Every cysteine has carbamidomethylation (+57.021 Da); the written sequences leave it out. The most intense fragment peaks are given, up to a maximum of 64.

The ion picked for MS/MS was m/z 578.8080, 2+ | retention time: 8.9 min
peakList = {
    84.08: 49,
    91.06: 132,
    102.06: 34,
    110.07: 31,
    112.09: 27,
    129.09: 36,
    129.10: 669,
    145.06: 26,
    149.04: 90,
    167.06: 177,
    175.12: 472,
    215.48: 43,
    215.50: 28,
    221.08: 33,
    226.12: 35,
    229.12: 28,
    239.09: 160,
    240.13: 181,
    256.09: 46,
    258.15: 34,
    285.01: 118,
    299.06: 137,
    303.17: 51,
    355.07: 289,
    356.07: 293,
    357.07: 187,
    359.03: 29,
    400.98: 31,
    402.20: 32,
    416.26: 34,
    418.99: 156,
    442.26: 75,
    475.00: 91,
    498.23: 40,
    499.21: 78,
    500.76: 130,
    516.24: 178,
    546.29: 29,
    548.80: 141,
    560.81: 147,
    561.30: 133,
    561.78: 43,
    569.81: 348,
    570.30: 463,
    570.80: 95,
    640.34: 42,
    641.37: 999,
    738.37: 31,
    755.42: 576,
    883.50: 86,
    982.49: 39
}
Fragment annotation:
- 175.12: y1+
- 303.17: y2+
- 416.26: y3+
- 641.37: y5+
- 755.42: y6+
- 883.50: y7+
- 442.26: y7++
- 145.06: b2+
- 402.20: b4+
- 516.24: b5+
- 982.49: b9+
- 738.37: y6-NH3+
- 256.09: b3-H2O+
- 498.23: b5-H2O+
- 499.21: b5-NH3+
- 569.81: precursor-H2O++
- 570.30: precursor-NH3++
- 226.12: PQ internal
- 240.13: EK-H2O internal
- 258.15: EK internal
- 84.08: Imm-K-NH3
- 102.06: Imm-E
- 112.09: Imm-R-NH3
Likeliest peptide: GSEKNPQLQR [0.99]
Modified residues: none | Formula: C47H81N17O17 | Calculated mass: 1155.5996 Da | Share of listed intensity explained: 53% | Bonds covered: 7 of 9 | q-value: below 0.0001 | Protein match: Threonine--tRNA ligase (thrS, Q0RFD7) | Protein positions: 258-267 | Protein's organism: Frankia alni | Observed mass: 1155.601 Da | Stretches of unproven order: G1-S2, P6-Q7

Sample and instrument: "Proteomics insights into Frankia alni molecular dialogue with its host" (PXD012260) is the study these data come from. Organism of origin: Frankia alni ACN14a. Conditions of this sample: strain: ACN14a. The peptides come from proteins digested with trypsin. MS/MS acquired on Q Exactive.